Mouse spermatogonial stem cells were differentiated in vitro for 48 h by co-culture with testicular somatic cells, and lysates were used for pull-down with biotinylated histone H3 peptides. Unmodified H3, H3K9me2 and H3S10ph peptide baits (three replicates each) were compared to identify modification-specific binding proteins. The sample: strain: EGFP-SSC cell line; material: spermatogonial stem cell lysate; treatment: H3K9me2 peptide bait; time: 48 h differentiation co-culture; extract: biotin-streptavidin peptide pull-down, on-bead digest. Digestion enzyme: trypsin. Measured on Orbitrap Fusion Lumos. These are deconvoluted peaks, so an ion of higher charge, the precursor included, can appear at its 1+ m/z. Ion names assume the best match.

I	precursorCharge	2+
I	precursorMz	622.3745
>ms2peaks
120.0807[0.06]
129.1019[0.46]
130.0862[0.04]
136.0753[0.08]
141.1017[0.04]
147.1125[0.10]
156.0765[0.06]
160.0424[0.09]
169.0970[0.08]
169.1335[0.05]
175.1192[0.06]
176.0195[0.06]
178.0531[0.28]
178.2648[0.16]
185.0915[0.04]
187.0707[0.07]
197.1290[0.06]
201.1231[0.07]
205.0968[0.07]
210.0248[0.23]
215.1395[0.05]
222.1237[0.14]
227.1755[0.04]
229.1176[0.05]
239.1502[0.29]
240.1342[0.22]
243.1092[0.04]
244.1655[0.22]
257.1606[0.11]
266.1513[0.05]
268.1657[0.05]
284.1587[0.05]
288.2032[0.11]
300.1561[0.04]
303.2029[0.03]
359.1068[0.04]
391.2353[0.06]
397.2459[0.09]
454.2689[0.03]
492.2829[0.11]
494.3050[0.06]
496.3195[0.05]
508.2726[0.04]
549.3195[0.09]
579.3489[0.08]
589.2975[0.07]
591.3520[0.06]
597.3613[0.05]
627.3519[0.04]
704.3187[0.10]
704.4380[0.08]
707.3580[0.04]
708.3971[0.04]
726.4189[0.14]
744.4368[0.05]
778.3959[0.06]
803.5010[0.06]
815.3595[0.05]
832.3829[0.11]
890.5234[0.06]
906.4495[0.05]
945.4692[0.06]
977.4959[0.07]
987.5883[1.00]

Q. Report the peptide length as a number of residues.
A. Its length is 11 residues.

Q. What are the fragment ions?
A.
147.1125: y(1)
244.1655: y(2)
391.2353: y(3)
492.2829: y(4)
591.3520: y(5)
704.4380: y(6)
803.5010: y(7)
890.5234: y(8)
987.5883: y(9)
494.3050: y(9)++
257.1606: b(2)
549.3195: b(10)++
129.1019: y(1)-H2O
130.0862: y(1)-NH3
239.1502: b(2)-H2O
240.1342: b(2)-NH3
185.0915: PS internal
201.1231: VT internal
266.1513: PSV-H2O internal
284.1587: PSV internal
397.2459: PSVL internal
597.3613: PSVLVT internal
120.0807: imm(F)

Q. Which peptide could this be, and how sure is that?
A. KQPSVLVTFPK, confident

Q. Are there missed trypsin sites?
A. Yes; the enzyme missed 1, after K1.

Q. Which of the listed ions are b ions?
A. b2 and b10.

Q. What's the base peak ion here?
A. At m/z 987.5883: y(9), corresponding to the last 9 residues (PSVLVTFPK), charge 1+.

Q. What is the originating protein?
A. Ankyrin repeat domain-containing protein 17 (Ankrd17, Q99NH0), residues 1647 to 1657.